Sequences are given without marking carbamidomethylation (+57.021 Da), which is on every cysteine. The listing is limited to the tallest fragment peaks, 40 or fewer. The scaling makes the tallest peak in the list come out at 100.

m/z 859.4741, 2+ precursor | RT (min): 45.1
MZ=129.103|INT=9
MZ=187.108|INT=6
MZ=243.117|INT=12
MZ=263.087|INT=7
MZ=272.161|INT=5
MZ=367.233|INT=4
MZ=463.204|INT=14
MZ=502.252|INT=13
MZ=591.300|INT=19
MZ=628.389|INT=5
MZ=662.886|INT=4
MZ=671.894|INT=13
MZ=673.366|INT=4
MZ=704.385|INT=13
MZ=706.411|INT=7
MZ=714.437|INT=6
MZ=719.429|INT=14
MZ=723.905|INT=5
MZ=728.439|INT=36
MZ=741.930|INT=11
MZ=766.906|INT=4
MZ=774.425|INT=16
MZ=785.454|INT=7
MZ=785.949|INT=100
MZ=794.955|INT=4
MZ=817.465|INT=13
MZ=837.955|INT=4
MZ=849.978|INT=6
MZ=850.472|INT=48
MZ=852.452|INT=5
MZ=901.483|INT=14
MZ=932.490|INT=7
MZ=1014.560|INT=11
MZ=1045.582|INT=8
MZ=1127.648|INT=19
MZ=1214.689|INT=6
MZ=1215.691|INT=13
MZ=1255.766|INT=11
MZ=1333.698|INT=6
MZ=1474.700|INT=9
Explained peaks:
263.09 → y2
272.16 → b3
367.23 → b4-H2O
463.20 → y4
591.30 → y5
662.89 → b12-H2O++
671.89 → b12++
673.37 → b6
704.39 → y6
719.43 → b13-H2O++
723.91 → y12++
728.44 → b13++
774.43 → y13++
785.95 → b14++
817.47 → y7
850.47 → prec-H2O++
901.48 → b8
932.49 → y8
1014.56 → b9
1045.58 → y9
1127.65 → b10
1255.77 → b11
1333.70 → y11
First choice: VATLCKLDILKSLDE (confidence 0.99)
Share of listed intensity explained: 75% | Cleavages seen: 12 of 14

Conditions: The sample: run type: standard. MS2 fragmentation method: HCD. Source: synthetic peptides.